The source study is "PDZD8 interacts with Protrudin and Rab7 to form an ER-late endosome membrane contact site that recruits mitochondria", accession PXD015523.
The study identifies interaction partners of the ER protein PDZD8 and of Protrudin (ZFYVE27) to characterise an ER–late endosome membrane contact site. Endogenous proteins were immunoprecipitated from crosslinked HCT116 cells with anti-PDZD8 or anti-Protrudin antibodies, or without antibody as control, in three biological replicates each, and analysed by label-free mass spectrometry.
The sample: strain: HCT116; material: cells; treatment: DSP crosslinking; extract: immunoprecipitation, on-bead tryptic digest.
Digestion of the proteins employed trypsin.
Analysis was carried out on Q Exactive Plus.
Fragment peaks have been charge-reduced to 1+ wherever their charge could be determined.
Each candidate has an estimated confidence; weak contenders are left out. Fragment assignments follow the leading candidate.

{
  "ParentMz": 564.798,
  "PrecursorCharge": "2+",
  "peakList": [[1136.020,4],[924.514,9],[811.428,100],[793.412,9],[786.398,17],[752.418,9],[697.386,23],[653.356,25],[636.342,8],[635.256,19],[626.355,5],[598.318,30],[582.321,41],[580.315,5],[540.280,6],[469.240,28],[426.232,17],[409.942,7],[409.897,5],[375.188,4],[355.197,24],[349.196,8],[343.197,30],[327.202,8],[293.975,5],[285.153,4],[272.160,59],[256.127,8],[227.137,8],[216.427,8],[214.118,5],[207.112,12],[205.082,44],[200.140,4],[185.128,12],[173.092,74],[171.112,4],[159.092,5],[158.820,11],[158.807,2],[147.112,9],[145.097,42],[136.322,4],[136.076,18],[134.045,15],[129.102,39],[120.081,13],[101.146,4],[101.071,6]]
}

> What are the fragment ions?
y1 +D 134.045 | y2 +A 205.082 | y8 786.398 | b2 +TA 173.092 | b3 +V 272.160 | b4 +A 343.197 | b7 +PSA 598.318 | b8 +V 697.386 | b9 +N 811.428 | b10 +L 924.514 | b9-H2O 793.412 | a2 145.097 | int AV 171.112 | int LA 185.128 | int VN 214.118 | int APS 256.127 | int AVN 285.153 | int VNL 327.202 | int VAPS 355.197 | int PSAVN 469.240 | int PSAVNL 582.321

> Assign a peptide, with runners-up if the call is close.
TAVAPSAVNLAD
Est. probability: 0.99
Alternative assignments: none close